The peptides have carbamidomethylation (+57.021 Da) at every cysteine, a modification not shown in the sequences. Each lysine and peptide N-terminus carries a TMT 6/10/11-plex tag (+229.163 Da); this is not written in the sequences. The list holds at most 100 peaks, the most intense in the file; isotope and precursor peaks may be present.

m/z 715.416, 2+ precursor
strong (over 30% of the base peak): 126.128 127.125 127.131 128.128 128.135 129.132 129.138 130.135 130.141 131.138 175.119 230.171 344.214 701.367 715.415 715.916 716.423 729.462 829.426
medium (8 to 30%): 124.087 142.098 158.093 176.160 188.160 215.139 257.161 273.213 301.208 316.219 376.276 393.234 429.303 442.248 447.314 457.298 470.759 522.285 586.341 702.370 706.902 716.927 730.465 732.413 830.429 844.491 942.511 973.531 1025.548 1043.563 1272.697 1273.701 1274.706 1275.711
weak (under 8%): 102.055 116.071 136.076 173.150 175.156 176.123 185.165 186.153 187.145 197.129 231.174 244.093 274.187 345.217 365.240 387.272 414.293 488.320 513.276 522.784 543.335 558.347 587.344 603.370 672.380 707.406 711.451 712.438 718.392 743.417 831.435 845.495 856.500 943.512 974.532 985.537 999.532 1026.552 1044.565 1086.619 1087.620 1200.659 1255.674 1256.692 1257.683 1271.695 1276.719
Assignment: NLEDQITLVR
Confidence: 99%
Explained intensity: 80%
From protein: Syncoilin (Sync, Q9EPM5)
Position in protein: 380-389
Protein's organism: Mus musculus
Precursor neutral mass: 1428.817 Da
Ion assignments: [(102.055, "immonium E"), (126.128, "reporter"), (127.125, "reporter"), (127.131, "reporter"), (128.128, "reporter"), (128.135, "reporter"), (129.132, "reporter"), (129.138, "reporter"), (130.135, "reporter"), (130.141, "reporter"), (131.138, "reporter"), (158.093, "y1-NH3"), (175.119, "y1"), (176.123, "y1+i"), (187.145, "IT-CO internal"), (197.129, "IT-H2O internal"), (215.139, "IT internal"), (230.171, "whole tag"), (231.174, "whole tag+i"), (244.093, "DQ internal"), (257.161, "y2-NH3"), (274.187, "y2"), (301.208, "y5(2+)"), (316.219, "a1"), (344.214, "b1"), (345.217, "b1+i"), (387.272, "y3"), (429.303, "a2"), (457.298, "b2"), (488.320, "y4"), (558.347, "a3"), (586.341, "b3"), (587.344, "b3+i"), (701.367, "b4"), (702.370, "b4+i"), (706.902, "precursor-NH3(2+)"), (707.406, "precursor-NH3(2+)+i"), (711.451, "y6-H2O"), (712.438, "y6-NH3"), (715.415, "precursor(2+)"), (715.916, "precursor(2+)+i"), (716.423, "precursor(2+)+2i"), (716.927, "precursor(2+)+3i"), (729.462, "y6"), (730.465, "y6+i"), (829.426, "b5"), (830.429, "b5+i"), (831.435, "b5+2i"), (844.491, "y7"), (845.495, "y7+i"), (942.511, "b6"), (943.512, "b6+i"), (973.531, "y8"), (974.532, "y8+i"), (1025.548, "b7-H2O"), (1026.552, "b7-H2O+i"), (1043.563, "b7"), (1044.565, "b7+i"), (1086.619, "y9"), (1087.620, "y9+i")]

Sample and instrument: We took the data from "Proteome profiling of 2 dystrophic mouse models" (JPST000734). This sample is of Mus musculus origin. The sample: strain: C57BL/6 background; material: tibialis anterior muscle; health: mixed: healthy and Duchenne muscular dystrophy models; time: 16 weeks of age; multiplexed genotypes: wild type, mdx, mdx52 (3 mice each); fraction: IEF fraction 36. The proteins underwent trypsin digestion. Which instrument and fragmentation? Q Exactive and HCD.